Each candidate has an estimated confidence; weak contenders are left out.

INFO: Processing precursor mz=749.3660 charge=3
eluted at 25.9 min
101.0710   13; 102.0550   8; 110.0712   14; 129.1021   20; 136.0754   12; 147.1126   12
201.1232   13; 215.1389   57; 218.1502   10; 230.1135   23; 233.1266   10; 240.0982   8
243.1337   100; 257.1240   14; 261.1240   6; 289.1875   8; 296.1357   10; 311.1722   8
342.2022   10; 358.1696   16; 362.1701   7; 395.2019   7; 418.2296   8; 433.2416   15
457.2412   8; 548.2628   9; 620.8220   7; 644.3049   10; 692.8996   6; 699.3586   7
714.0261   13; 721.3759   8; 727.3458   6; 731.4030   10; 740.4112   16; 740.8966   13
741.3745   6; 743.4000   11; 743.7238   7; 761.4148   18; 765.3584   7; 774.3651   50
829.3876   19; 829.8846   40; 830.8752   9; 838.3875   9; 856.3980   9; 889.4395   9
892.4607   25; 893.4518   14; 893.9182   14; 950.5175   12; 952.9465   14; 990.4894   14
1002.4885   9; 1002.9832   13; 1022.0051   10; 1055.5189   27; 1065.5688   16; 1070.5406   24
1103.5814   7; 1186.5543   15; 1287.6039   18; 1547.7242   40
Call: IEVTQQPYTMYMSQKEAAK
Estimated probability: 0.99
PTMs: none; Chemical formula: C98H156N24O32S2; Theoretical neutral mass: 2245.0759 Da; Error: +0.1 ppm; Protein's organism: Akkermansia muciniphila; Order taken from the database: I1-E2, T4-Q5, P7-Y8, S13-K15
Fragment assignments: 101.0710 (imm Q); 102.0550 (imm E); 129.1021 (y1-H2O); 136.0754 (imm Y); 147.1126 (y1); 201.1232 (y2-NH3); 215.1389 (a2); 218.1502 (y2); 230.1135 (internal TQ); 233.1266 (internal PY-CO); 243.1337 (b2); 257.1240 (internal QQ); 261.1240 (internal PY); 289.1875 (y3); 342.2022 (b3); 358.1696 (internal TQQ); 362.1701 (internal PYT); 418.2296 (y4); 457.2412 (internal VTQQ); 644.3049 (y11++); 743.4000 (y7-H2O); 761.4148 (y7); 765.3584 (y13-H2O++); 774.3651 (y13++); 829.3876 (y14-H2O++); 829.8846 (y14-NH3++); 838.3875 (y14++); 892.4607 (y8); 893.9182 (y15-NH3++); 952.9465 (y16++); 1002.4885 (y17++); 1002.9832 (y17++ iso1); 1055.5189 (y9); 1186.5543 (y10); 1287.6039 (y11); 1547.7242 (y13)

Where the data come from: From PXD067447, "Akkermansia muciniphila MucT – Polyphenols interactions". Taxon: Akkermansia muciniphila ATCC BAA-835. Experimental condition: strain: MucT (ATCC BAA-835); material: cells; medium: basal medium; treatment: vehicle control; time: 21 h. Digestion of the proteins employed trypsin. Note that the data were acquired on Orbitrap Exploris 480 with HCD fragmentation.